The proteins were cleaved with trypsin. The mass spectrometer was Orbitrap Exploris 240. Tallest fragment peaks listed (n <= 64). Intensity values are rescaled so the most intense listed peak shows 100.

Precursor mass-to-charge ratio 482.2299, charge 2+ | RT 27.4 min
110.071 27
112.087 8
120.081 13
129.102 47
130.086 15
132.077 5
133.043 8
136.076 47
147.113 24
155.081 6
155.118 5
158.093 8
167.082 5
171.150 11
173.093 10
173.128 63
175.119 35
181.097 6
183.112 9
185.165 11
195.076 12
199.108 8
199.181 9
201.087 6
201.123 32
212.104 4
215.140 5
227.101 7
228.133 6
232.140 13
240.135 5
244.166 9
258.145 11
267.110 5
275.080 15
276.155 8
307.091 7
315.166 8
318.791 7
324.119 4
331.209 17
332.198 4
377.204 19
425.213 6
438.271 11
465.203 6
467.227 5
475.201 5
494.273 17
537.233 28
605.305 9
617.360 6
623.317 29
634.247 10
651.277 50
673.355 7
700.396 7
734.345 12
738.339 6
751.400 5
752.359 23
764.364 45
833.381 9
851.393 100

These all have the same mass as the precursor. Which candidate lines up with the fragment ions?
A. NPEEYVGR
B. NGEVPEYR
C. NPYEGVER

NPEEYVGR, labeled A. Matched b and y ions per candidate: 8 for A, 3 for B and 4 for C.

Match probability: 99%
Interpreted peaks: immonium Y 136.076 | y1 175.119 | y5 623.317 | y6 752.359 | y3 331.209 | y4 494.273 | y2 232.140 | y6-H2O 734.345 | b2-NH3 195.076 | y5-H2O 605.305 | immonium R-NH3 112.087 | y1-NH3 158.093 | y7(2+) 425.213 | b3-NH3 324.119 | b2 212.104